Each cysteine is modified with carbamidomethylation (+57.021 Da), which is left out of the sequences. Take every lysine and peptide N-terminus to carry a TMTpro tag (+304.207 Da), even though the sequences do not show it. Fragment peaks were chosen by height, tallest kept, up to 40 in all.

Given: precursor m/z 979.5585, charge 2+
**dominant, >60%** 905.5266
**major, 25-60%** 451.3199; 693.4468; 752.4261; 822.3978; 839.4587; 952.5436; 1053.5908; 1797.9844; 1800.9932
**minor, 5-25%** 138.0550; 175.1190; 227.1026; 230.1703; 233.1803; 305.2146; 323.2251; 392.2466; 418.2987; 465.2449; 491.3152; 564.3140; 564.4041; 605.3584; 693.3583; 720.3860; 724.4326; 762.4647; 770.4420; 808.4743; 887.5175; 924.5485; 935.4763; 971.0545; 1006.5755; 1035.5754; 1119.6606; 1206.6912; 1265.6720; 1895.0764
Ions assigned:
* 451.3199 = y1
* 564.4041 = y2
* 693.4468 = y3
* 808.4743 = y4
* 905.5266 = y5
* 1006.5755 = y6
* 1119.6606 = y7
* 1206.6912 = y8
* 392.2466 = b1
* 491.3152 = b2
* 605.3584 = b3
* 752.4261 = b4
* 839.4587 = b5
* 952.5436 = b6
* 1053.5908 = b7
* 1265.6720 = b9
* 887.5175 = y5-18
* 1035.5754 = b7-18
* 724.4326 = a4
* 924.5485 = a6
* 971.0545 = p-17^2+
* 305.2146 = cleaved tag
Assignment: SVNFSLTPN[Deamidated]EIK (confident, 99%)
PTMs: deamidation on N9
Precursor mass error: +0.4 ppm
Bonds covered: 11 of 11
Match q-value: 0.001
Taxon: Rattus norvegicus
Observed mass: 1957.102 Da

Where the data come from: The sample was prepared from Rattus norvegicus. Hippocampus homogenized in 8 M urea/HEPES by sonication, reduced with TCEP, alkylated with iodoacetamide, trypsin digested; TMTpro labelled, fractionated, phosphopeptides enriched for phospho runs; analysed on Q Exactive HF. Sample details: material: hippocampus; time: aged (70 weeks old at start); tmt mix: ethanol gavage and water gavage rats; fraction: 6. Digestion of the proteins employed trypsin. What were the spectra measured on? Q Exactive HF.